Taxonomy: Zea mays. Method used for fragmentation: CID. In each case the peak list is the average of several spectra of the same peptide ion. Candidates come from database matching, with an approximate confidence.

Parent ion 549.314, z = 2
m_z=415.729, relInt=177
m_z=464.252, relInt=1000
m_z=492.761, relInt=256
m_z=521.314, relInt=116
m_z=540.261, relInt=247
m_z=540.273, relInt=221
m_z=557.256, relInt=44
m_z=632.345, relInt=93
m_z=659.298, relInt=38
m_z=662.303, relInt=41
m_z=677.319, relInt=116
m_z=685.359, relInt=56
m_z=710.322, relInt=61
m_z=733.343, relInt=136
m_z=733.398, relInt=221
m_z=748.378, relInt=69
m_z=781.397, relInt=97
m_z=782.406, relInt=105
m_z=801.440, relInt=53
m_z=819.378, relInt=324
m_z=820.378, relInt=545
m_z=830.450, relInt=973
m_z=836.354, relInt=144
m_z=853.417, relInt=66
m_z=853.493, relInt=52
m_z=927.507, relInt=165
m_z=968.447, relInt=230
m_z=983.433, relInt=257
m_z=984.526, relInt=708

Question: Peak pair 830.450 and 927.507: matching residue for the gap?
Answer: It works out to 97.057, which fits proline (P) (residue mass 97.053).

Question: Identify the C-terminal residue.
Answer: K, lysine.

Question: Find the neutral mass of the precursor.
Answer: A neutral mass of 1096.613 Da follows from (m/z − 1.00728) × 2.

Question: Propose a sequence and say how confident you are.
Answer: IGPPTEDLKK
Match probability: 99%

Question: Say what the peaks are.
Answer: y7^2 (415.729); y8^2 (464.252); y9^2 (492.761); y5 (632.345); b7 (710.322); y6 (733.398); y7 (830.450); y8 (927.507); y9 (984.526)

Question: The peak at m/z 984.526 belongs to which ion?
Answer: m/z 984.526 represents y9, namely the last 9 residues (GPPTEDLKK), charge 1+.

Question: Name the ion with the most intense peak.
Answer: You are looking at y8^2 at m/z 464.252, which corresponds to the last 8 residues (PPTEDLKK), charge 2+.

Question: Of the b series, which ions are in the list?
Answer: b7.